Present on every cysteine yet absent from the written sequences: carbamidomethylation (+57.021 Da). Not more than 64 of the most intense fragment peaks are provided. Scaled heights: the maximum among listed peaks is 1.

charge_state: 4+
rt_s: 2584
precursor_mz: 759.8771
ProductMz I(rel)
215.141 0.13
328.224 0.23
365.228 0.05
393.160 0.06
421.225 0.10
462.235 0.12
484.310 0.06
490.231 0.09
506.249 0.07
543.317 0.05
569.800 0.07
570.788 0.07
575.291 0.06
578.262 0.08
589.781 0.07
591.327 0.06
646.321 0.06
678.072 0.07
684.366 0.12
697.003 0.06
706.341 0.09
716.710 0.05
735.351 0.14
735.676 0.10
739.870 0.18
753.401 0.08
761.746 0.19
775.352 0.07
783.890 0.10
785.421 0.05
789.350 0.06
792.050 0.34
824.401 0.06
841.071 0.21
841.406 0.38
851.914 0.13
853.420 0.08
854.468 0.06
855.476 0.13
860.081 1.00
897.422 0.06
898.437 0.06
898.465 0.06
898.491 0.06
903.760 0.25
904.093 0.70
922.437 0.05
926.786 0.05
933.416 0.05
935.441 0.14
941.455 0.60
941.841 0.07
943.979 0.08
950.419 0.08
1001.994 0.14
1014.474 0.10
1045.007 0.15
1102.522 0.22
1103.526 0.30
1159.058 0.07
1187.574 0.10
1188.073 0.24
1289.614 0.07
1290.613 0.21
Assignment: TILMGFGLDSDAIHSPNEHFGIFNYLK
Confidence: almost certain
Mods: none
Theoretical neutral mass: 3035.4851 Da
Precursor error: -1.9 ppm
Intensity explained: 63%
Bond coverage: 14 of 26
Protein: Acetylornithine deacetylase/Succinyl-diaminopimelate desuccinylase (BB050_01256, A0A1G5B7J1)
Annotated peaks: 684.366 (y5); 854.468 (y7); 569.800 (y9++); 739.870 (y12++); 851.914 (y14++); 943.979 (y16++); 1045.007 (y18++); 697.003 (y18+++); 1102.522 (y19++); 735.351 (y19+++); 1159.058 (y20++); 1187.574 (y21++); 792.050 (y21+++); 841.071 (y22+++); 1289.614 (y23++); 860.081 (y23+++); 903.760 (y24+++); 678.072 (y24++++); 941.455 (y25+++); 706.341 (y25++++); 215.141 (b2); 328.224 (b3); 393.160 (int. MGFG); 841.406 (y22+++ iso1); 904.093 (y24+++ iso1); 1188.073 (y21++ iso1)

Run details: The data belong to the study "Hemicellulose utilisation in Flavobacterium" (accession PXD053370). Source organism: Flavobacterium sp. F52. Sample details: strain: DSM2064 (UW101); material: whole cells; medium: minimal A medium with glucose. Protein cleavage by trypsin. Measured on Orbitrap Fusion.